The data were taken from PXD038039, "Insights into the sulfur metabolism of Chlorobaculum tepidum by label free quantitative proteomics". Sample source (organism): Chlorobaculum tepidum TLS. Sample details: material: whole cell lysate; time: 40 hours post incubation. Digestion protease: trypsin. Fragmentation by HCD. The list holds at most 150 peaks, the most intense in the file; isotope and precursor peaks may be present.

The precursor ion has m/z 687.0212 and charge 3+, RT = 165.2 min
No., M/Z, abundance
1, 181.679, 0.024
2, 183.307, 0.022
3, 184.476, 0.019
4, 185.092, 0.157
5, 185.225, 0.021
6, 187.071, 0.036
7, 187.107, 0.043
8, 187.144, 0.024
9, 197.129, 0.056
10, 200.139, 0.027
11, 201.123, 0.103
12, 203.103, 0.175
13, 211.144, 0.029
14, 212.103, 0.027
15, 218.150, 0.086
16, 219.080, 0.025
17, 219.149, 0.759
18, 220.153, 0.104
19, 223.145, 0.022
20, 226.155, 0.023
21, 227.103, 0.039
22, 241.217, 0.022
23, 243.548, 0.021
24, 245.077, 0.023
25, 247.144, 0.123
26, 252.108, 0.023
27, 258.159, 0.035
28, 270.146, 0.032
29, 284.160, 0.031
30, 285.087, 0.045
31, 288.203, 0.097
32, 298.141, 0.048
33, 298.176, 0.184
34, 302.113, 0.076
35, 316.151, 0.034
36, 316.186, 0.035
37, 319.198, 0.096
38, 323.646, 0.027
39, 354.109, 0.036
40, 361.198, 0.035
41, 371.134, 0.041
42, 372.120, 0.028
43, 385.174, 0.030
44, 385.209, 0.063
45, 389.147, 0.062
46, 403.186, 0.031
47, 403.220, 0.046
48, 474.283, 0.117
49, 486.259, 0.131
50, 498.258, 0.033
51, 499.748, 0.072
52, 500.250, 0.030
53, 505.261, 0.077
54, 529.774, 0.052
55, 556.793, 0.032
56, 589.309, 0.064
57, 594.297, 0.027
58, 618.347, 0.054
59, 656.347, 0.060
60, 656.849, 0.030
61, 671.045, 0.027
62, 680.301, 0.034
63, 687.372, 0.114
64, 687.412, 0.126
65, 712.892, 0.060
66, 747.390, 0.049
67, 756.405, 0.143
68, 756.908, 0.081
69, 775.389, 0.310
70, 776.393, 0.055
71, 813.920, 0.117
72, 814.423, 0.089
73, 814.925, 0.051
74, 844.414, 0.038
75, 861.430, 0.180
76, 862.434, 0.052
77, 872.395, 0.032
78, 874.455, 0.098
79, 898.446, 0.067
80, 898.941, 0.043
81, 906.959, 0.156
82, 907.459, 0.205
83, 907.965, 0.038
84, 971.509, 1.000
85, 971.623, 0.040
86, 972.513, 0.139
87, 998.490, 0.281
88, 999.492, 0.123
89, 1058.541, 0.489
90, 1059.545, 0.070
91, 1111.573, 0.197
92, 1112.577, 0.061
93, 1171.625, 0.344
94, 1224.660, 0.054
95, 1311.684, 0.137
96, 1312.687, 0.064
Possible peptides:
1. FVWDSLSLLHNEIGETAK, 99%
Elemental formula: C94H143N23O29 | Explained intensity: 45% | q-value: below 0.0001 | Protein's organism: Chlorobaculum tepidum | Measured neutral mass: 2058.042 Da
Peak annotations:
- a2+, 219.149
- y9+, 998.490
- y16++ 13C, 907.459
- y10+, 1111.573
- y8+, 861.430
- y16++, 906.959
- y14++, 756.405
- y12+, 1311.684
- b2+, 247.144
- y9+ 13C, 999.492
- y15++, 813.920
- a2+ 13C, 220.153
- y2-NH3+, 201.123
- y3+, 319.198
- y15++ 13C, 814.423
- y2+, 218.150
- y14++ 13C, 756.908
- y5+, 505.261
- y9++, 499.748
- y16-NH3++, 898.446
- y12+ 13C, 1312.687
- int(WDS), 389.147
- y10+ 13C, 1112.577
- y13++, 712.892
- y12++, 656.347
- y6+, 618.347
- y11+, 1224.660
- y8+ 13C, 862.434
- y15++ 13C2, 814.925
- y7+, 747.390
- int(DSL-H2O), 298.141
- y16-NH3++ 13C, 898.941
- int(WDS-H2O), 371.134
- y16++ 13C2, 907.965
- y8-NH3+, 844.414
- int(DSL), 316.151
- y12++ 13C, 656.849
- y9++ 13C, 500.250
- y2-H2O+, 200.139
Probably mixed in: TTLSPVWDLWR, 2+, precursor 687.36. Ions: b2+ 203.103, b3+ 316.186, y2+ 361.198, b4+ 403.220, y3+ 474.283, y4+ 589.309, y5+ 775.389, y6+ 874.455, y7+ 971.509, y8+ 1058.541, y9+ 1171.625